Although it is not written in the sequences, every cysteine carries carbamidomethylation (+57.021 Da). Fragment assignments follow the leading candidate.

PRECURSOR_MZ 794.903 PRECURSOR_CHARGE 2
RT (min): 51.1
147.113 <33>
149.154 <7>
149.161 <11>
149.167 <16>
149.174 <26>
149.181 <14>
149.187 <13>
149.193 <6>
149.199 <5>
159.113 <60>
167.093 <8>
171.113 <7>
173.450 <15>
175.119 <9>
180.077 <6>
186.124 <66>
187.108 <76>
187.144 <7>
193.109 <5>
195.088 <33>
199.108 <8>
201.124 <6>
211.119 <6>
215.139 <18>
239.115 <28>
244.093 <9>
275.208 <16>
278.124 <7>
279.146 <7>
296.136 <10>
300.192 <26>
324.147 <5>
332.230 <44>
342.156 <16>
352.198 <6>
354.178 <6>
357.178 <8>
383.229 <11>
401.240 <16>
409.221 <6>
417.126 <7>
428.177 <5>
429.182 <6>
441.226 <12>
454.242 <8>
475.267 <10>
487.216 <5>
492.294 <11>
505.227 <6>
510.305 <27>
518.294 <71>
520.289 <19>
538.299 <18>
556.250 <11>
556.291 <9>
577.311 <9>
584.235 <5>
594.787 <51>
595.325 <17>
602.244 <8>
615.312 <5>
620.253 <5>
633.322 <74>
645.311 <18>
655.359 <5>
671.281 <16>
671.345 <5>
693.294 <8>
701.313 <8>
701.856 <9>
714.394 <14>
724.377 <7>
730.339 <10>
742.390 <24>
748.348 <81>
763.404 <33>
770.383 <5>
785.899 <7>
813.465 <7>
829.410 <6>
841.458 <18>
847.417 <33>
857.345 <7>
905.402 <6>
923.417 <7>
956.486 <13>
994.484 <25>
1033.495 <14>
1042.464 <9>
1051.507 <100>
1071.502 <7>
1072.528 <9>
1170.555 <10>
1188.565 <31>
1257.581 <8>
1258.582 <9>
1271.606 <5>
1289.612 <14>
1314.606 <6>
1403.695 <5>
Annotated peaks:
147.11	y1 +K
275.21	y2 +K
332.23	y3 +G
518.29	y5 +GE
633.32	y6 +D
748.35	y7 +N(deam)
847.42	y8 +V
994.48	y9 +F
1051.51	y10 +G
1188.57	y11 +H
594.79	y11++
1289.61	y12 +T
645.31	y12++
701.86	y13++ +L
187.11	b2 +SV
300.19	b3 +L
401.24	b4 +T
538.30	b5 +H
595.33	b6 +G
742.39	b7 +F
841.46	b8 +V
956.49	b9 +N(deam)
1257.58	b12 +DGE
1314.61	b13 +G
615.31	y6-H2O
730.34	y7-H2O
829.41	y8-H2O
1033.50	y10-H2O
1170.56	y11-H2O
1271.61	y12-H2O
383.23	b4-H2O
520.29	b5-H2O
577.31	b6-H2O
724.38	b7-H2O
159.11	a2
510.31	a5
714.39	a7
813.47	a8
785.90	parent-H2O++
167.09	internal HG-CO
186.12	internal GK
187.14	internal LT-CO
195.09	internal HG
211.12	internal TH-CO
215.14	internal LT
239.12	internal TH
244.09	internal GEG
278.12	internal THG-H2O
296.14	internal THG
342.16	internal HGF
352.20	internal LTH
409.22	internal LTHG
417.13	internal N(deam)DGE
441.23	internal HGFV
1258.58	b12 13C
Assignment: SVLTHGFVN(deam)DGEGKK
Confidence: 99%
Competing matches: none
PTMs: deamidation on N9
Elemental formula: C69H109N19O24
Cleavages seen: 12 of 14
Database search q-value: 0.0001
From protein: Isoleucine--tRNA ligase (ileS, Q8RH47)
Taxon: Fusobacterium nucleatum

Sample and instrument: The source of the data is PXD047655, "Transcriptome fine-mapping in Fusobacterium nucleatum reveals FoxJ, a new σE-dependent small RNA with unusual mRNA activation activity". Taxon: Fusobacterium nucleatum subsp. nucleatum ATCC 23726. The sample: strain: ATCC 23726; material: cells; genome: NZ_CP028109.1. The proteins underwent trypsin digestion. The peptide ions were fragmented by HCD; the mass spectrometer was Orbitrap Fusion.